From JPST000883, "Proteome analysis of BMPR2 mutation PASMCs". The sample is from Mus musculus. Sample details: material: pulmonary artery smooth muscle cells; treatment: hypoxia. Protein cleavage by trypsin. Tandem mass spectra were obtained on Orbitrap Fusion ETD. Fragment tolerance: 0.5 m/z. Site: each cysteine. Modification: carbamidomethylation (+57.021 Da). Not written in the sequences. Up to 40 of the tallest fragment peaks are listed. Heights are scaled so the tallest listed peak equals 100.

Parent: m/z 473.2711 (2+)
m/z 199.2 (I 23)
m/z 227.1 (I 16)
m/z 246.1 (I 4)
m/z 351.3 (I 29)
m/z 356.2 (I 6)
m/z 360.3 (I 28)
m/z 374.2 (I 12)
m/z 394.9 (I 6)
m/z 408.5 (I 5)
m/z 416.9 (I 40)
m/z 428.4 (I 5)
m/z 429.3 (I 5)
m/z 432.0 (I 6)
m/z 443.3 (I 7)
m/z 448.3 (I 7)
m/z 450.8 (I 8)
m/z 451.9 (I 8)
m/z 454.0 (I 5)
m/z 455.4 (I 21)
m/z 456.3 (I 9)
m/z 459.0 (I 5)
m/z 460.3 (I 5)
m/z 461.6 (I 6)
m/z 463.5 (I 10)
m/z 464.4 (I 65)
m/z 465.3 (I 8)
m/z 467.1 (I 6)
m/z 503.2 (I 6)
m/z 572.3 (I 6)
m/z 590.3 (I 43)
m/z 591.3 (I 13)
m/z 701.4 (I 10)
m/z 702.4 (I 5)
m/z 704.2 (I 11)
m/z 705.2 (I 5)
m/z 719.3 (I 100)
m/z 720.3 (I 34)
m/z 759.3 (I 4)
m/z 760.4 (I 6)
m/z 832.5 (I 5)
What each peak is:
719.3  y6
464.4  prec-H2O 2+
590.3  y5
416.9  y7 2+
720.3  y6 isotope
360.3  y6 2+
199.2  a2
227.1  b2
591.3  y5 isotope
374.2  y3
701.4  y6-H2O
443.3  b4
503.2  y4
702.4  y6-H2O isotope
832.5  y7
246.1  y2
Candidate peptides: {"LLESEKAR": 0.99}
PTMs: none
Molecular formula: C40H72N12O14
Explained intensity: 68%
Cleavages seen: 6 of 7
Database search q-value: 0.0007
Taxon: Mus musculus
Neutral mass: 944.528 Da
Residues the ladder does not order: A7-R8